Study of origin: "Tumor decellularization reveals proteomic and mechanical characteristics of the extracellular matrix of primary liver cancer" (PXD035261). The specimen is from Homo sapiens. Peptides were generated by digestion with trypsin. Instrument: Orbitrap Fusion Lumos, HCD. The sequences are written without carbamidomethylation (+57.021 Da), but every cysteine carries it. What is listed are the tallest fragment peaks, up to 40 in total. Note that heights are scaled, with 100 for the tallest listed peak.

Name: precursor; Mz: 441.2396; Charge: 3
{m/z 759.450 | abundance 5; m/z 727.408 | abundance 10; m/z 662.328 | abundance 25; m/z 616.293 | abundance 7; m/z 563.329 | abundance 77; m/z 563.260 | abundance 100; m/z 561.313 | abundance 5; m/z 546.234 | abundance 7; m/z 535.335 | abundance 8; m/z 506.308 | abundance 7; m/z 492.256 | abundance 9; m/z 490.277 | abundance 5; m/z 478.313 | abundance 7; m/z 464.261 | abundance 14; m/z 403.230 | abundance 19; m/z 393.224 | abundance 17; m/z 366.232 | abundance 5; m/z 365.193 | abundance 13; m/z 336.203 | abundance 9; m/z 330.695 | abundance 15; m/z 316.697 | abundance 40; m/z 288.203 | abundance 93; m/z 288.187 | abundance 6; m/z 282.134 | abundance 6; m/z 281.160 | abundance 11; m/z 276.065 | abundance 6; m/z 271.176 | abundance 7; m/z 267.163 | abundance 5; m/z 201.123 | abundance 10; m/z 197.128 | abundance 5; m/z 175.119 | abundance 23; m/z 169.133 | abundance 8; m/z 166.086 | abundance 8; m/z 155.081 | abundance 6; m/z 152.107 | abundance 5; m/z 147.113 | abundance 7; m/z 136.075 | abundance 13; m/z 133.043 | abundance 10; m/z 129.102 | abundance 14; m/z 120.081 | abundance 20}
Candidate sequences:
#1 VVHGIGPVCDLR (99%)
Mods: only the fixed ones
Elemental formula: C57H96N18O16S
Calculated monoisotopic mass: 1320.6972 Da
Precursor error: -0.2 ppm
Matched intensity: 71%
Backbone bonds with an ion: 9 of 11
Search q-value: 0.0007
From protein: SEC23-interacting protein (SEC23IP, Q9Y6Y8)
Specificity: one end was not made by the enzyme
Interpreted peaks: 133.043 = imm C(cam); 155.081 = int. GP; 169.133 = int. PV-CO; 175.119 = y(1)+; 197.128 = int. PV; 271.176 = y(2)-NH3+; 276.065 = int. CD; 282.134 = y(4)++; 288.203 = y(2)+; 330.695 = b(7)++; 336.203 = b(3)+; 365.193 = int. HGIG; 393.224 = b(4)+; 403.230 = y(3)+; 478.313 = a(5)+; 506.308 = b(5)+; 535.335 = a(6)+; 546.234 = y(4)-NH3+; 563.260 = y(4)+; 563.329 = b(6)+; 662.328 = y(5)+; 759.450 = b(8)+